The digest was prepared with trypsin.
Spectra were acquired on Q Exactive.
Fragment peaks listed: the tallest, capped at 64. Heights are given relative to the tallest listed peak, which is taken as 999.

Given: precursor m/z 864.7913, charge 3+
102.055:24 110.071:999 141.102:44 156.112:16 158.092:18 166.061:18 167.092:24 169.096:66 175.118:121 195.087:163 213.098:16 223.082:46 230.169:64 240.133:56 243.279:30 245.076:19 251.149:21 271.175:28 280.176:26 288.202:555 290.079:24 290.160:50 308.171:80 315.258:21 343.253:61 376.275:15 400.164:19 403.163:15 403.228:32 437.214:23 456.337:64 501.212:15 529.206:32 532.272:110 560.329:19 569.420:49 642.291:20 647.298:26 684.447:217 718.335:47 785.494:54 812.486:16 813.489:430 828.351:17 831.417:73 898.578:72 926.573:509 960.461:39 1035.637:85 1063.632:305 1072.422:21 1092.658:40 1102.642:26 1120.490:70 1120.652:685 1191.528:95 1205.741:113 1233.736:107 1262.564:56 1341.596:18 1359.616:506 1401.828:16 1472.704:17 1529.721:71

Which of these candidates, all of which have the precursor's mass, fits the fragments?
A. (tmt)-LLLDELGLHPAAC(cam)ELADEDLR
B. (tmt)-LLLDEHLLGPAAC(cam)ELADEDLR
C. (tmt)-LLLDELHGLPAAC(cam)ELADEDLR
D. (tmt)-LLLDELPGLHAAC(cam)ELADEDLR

(tmt)-LLLDELHGLPAAC(cam)ELADEDLR (C). Count the b and y ions that match: 20 for A, 21 for B, 24 for C and 18 for D.

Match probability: 99%
Annotation: 102.055 = imm(E); 110.071 = imm(H); 141.102 = internal-PA-28; 158.092 = y1-17; 167.092 = internal-HG-28; 169.096 = internal-PA; 175.118 = y1; 195.087 = internal-HG; 230.169 = tag ion; 240.133 = internal-PAA; 245.076 = internal-DE; 251.149 = internal-LH; 271.175 = y2-17; 288.202 = y2; 290.079 = internal-C(cam)E; 308.171 = internal-LHG; 315.258 = a1; 343.253 = b1; 400.164 = internal-PAAC(cam); 403.163 = internal-C(cam)EL; 403.228 = y3; 437.214 = internal-ELHG; 456.337 = b2; 529.206 = internal-PAAC(cam)E; 532.272 = y4; 569.420 = b3; 642.291 = internal-PAAC(cam)EL; 647.298 = y5; 684.447 = b4; 718.335 = y6; 785.494 = a5; 813.489 = b5; 831.417 = y7; 898.578 = a6; 926.573 = b6; 960.461 = y8; 1035.637 = a7; 1063.632 = b7; 1092.658 = a8; 1102.642 = b8-18; 1120.490 = y9; 1120.652 = b8; 1191.528 = y10; 1205.741 = a9; 1233.736 = b9; 1262.564 = y11; 1341.596 = y12-18; 1359.616 = y12; 1401.828 = b11; 1472.704 = y13; 1529.721 = y14